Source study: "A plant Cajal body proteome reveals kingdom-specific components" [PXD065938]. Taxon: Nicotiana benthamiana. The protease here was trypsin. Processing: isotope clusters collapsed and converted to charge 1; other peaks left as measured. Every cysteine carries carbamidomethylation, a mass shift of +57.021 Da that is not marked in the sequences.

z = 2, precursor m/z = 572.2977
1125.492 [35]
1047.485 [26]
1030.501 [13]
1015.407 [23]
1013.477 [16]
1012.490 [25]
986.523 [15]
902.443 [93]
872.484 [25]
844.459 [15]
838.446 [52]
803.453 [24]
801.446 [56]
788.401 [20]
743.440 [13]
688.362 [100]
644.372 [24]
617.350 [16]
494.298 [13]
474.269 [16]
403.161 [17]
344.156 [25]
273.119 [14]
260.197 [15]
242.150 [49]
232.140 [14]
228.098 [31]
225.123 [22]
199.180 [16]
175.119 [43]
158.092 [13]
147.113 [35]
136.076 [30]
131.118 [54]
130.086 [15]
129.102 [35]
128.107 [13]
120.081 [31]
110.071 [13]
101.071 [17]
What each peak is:
Imm-Q: 101.071
Imm-F: 120.081
y1-H2O: 129.102
y1-NH3: 130.086
Imm-Y: 136.076
y1: 147.113
b2-NH3: 225.123
b2: 242.150
y2: 260.197
y4: 494.298
y6: 788.401
y7-CH4SO: 838.446
y7: 902.443
y8-NH3: 1013.477
y8: 1030.501
Putative peptide: LQNFM[Oxidation]AYLK [99%]
Formula: C53H82N12O14S
Intensity explained: 41%
Bond coverage: 6 of 8
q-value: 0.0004
Observed mass: 1142.581 Da